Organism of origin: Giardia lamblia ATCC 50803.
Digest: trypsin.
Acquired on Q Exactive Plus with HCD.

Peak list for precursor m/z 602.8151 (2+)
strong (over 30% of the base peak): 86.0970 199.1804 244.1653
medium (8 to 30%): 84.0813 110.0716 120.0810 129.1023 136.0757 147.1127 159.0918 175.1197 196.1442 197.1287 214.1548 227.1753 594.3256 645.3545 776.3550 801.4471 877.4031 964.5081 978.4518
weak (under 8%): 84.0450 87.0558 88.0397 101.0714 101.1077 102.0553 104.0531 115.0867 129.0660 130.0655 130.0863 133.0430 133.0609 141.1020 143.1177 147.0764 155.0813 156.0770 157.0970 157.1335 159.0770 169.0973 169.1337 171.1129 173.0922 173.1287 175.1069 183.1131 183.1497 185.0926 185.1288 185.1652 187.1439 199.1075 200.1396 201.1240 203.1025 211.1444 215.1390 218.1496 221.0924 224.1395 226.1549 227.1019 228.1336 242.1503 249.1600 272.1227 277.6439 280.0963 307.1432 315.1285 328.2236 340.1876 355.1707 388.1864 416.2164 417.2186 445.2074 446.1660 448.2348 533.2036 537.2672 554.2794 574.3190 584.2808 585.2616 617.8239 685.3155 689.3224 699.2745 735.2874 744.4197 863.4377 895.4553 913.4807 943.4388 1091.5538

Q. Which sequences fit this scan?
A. LLTTSSWGDPK
Confidence: 99%

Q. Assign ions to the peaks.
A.
K-NH3 immonium	84.0813
L/I immonium	86.0970
D immonium	88.0397
K immonium	101.1077
y1-H2O	129.1023
y1-NH3	130.0863
y1	147.1127
W immonium	159.0918
internal TT-CO	175.1069
internal TT-H2O	185.0926
internal LT-CO	187.1439
internal LT-H2O	197.1287
a2	199.1804
internal TT	203.1025
internal LT	215.1390
y2-H2O	226.1549
b2	227.1753
y2	244.1653
b3	328.2236
y4	416.2164
internal SWGD	446.1660
y10-H2O 2+	537.2672
y5-H2O	584.2808
y5-NH3	585.2616
y6	689.3224
y7	776.3550
y8	877.4031
y9	978.4518

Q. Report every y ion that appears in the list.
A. y1, y2, y4, y6, y7, y8 and y9.

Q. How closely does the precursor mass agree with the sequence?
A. Theory gives m/z 602.8141; the error is then +1.7 ppm.

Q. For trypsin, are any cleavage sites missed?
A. None present.

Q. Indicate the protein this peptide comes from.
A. Lipid binding protein (GL50803_005800, A0A644F1D4, Giardia intestinalis), residues 30 to 40.